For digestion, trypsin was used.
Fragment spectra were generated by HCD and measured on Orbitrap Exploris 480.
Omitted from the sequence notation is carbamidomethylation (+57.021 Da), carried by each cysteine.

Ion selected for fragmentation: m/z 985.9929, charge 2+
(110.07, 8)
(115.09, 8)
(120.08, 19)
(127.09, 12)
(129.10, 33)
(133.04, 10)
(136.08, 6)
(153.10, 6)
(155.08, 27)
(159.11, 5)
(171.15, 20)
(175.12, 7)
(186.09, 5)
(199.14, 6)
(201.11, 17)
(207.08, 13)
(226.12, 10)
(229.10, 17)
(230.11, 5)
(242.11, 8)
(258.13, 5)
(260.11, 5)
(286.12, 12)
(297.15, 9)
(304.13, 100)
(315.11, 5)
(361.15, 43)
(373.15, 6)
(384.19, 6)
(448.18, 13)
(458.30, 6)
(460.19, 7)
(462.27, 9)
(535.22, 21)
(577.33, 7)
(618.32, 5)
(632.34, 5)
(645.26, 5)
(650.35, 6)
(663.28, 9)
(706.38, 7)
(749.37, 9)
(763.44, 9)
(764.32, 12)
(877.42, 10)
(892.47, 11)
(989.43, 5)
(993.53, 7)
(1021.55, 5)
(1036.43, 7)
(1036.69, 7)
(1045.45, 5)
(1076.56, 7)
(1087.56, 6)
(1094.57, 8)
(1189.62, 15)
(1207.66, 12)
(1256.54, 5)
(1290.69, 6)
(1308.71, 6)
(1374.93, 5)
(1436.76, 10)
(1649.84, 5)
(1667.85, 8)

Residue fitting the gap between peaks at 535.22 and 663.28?
That is a gap of 128.06, so it matches glutamine (Q) (residue mass 128.06).

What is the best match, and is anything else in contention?
SVKFSTLETTLTQSSGPMG
Confidence: 0.99

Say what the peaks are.
304.13 (y3) | 361.15 (y4) | 155.08 (int(GP)) | 535.22 (y6) | 120.08 (immonium F) | 201.11 (int(PM-CO)) | 229.10 (int(PM)) | 448.18 (y5) | 207.08 (y2) | 286.12 (y3-H2O) | 127.09 (int(GP-CO)) | 1207.66 (b11) | 764.32 (y8) | 892.47 (b8) | 1436.76 (b13) | 877.42 (y9) | 763.44 (b7) | 663.28 (y7) | 462.27 (b4) | 1094.57 (b10) | 1667.85 (b16) | 242.11 (int(SGP)) | 1076.56 (b10-H2O) | 993.53 (b9) | 650.35 (b6) | 373.15 (int(SGPM)) | 1290.69 (b12-H2O) | 1308.71 (b12) | 1649.84 (b16-H2O) | 159.11 (a2) | 632.34 (b6-H2O) | 645.26 (y7-H2O) | 230.11 (int(TQ))